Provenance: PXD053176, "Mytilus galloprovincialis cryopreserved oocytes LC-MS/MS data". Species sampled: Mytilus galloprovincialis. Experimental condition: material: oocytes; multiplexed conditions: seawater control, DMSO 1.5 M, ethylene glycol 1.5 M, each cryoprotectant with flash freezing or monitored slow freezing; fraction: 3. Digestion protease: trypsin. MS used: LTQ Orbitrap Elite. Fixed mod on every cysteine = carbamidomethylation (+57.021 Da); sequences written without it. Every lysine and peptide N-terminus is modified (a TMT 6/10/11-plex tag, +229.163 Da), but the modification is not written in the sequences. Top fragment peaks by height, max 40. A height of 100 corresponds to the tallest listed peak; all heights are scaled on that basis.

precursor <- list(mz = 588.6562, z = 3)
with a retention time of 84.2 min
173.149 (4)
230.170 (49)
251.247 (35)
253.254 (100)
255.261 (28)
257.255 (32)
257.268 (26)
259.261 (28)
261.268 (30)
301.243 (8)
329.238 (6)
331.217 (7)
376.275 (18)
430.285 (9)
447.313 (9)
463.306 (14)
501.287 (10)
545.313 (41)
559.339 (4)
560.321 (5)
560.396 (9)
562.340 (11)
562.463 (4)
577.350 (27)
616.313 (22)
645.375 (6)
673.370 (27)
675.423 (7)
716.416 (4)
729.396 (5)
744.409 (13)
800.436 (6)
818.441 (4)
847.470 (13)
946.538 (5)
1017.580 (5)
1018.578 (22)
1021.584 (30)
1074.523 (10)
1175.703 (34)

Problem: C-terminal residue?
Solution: Lysine, symbol K.

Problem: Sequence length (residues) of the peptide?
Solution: 12 residues long.

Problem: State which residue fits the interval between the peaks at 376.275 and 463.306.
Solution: The spacing comes out at 87.031. That corresponds to serine (S), residue mass 87.032.

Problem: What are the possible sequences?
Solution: TVDQATNDINSK
Confidence in the match: very high

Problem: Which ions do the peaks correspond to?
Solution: 230.170 (cleaved tag), 331.217 (b1), 376.275 (y1), 430.285 (b2), 463.306 (y2), 545.313 (b3), 559.339 (y3-H2O), 560.321 (y3-NH3), 577.350 (y3), 645.375 (a4), 673.370 (b4), 716.416 (a5), 744.409 (b5), 1074.523 (b8)

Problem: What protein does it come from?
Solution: ZP domain-containing protein (MGAL_10B052630, A0A8B6FDI6), residues 466 to 477.

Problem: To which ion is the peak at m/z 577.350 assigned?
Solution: It is y3 at m/z 577.350: the last 3 residues (NSK), charge 1+.

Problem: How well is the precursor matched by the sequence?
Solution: 0.0 ppm, based on a calculated m/z of 588.6562.